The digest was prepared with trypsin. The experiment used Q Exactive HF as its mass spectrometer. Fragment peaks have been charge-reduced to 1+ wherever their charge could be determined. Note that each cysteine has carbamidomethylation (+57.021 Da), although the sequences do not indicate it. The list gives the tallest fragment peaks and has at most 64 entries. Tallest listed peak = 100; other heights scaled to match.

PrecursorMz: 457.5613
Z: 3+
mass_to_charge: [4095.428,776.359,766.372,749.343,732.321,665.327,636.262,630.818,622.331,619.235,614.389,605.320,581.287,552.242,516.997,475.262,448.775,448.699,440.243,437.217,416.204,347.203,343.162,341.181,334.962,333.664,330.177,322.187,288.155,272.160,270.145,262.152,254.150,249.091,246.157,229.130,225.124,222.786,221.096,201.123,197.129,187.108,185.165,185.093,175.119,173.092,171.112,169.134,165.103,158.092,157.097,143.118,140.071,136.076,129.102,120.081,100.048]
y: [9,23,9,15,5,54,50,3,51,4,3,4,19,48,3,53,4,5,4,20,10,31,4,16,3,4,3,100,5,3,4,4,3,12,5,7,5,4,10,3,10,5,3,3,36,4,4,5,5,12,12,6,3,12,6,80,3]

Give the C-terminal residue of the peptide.
Arginine (R).

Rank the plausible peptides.
KYDNDLFQTAR
Match probability: 99%

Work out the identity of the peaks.
- 120.08: imm F
- 475.26: y(4)
- 622.33: y(5)
- 636.26: b(5)
- 175.12: y(1)
- 347.20: y(3)
- 749.34: b(6)
- 158.09: y(1)-NH3
- 136.08: imm Y
- 229.13: y(2)-NH3
- 732.32: b(6)-NH3
- 246.16: y(2)
- 173.09: int(TA)
- 619.24: b(5)-NH3
- 343.16: int(NDL)
- 330.18: y(3)-NH3